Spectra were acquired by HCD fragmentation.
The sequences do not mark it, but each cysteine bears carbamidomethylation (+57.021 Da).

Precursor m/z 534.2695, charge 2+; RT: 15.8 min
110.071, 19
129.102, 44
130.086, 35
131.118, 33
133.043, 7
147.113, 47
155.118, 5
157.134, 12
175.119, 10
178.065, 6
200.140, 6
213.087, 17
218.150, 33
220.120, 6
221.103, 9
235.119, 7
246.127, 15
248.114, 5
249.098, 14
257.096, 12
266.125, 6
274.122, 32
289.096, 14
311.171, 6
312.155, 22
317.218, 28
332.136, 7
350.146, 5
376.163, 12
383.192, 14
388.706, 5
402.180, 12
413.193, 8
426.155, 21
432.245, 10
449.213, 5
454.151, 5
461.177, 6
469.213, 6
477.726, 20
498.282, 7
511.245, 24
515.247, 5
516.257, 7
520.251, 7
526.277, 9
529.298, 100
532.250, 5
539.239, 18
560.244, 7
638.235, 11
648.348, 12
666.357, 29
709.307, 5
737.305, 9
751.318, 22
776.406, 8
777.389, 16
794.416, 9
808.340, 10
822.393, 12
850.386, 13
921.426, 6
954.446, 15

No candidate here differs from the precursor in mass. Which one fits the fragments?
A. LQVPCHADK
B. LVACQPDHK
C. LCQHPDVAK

Pick C, LCQHPDVAK.

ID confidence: high
Assignments:
110.071	imm H
129.102	y1-18
130.086	y1-17
133.043	imm C(cam)
147.113	y1
200.140	y2-18
213.087	int PD
218.150	y2
235.119	int HP
246.127	a2
266.125	int QH
274.122	b2
289.096	int CQ
312.155	int PDV
317.218	y3
350.146	int HPD
376.163	b6^2
383.192	int PDVA
388.706	y7-18^2
402.180	b3
426.155	int CQH
432.245	y4
449.213	int HPDV
469.213	y8-17^2
477.726	y8^2
511.245	a4
529.298	y5
539.239	b4
648.348	y6-18
666.357	y6
751.318	b6
776.406	y7-18
777.389	y7-17
794.416	y7
822.393	a7
850.386	b7
921.426	b8
954.446	y8